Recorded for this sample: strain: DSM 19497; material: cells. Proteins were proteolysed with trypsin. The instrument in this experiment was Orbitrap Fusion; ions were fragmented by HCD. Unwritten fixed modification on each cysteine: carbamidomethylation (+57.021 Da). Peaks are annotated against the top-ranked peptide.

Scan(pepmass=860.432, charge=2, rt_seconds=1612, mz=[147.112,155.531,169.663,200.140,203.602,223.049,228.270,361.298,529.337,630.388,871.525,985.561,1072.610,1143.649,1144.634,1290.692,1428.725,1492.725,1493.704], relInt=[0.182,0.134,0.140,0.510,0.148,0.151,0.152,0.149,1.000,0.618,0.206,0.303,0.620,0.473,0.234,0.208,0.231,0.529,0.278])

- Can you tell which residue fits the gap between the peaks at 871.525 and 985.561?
  The spacing of 114.036 matches asparagine (N), whose residue mass is 114.043.

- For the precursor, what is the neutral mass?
  Taking the proton mass 1.00728 off the m/z and then multiplying by 2 gives 1718.849 Da.

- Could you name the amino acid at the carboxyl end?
  K, that is, lysine.

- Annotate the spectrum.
  - 147.112: y1
- 529.337: y5
- 630.388: y6
- 871.525: y8
- 985.561: y9
- 1072.610: y10
- 1143.649: y11
- 1290.692: y12
- 1492.725: y14
- 200.140: a2

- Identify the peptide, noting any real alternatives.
  NIDSM[Oxidation]ASNQITPTAIK - 99%

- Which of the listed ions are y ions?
  y1, y5, y6, y8, y9, y10, y11, y12 and y14.

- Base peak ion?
  Peak m/z 529.337 -> y5: the last 5 residues (PTAIK), charge 1+.

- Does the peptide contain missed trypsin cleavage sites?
  No, none.

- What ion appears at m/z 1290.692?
  m/z 1290.692 = y12; the last 12 residues (MASNQITPTAIK), charge 1+.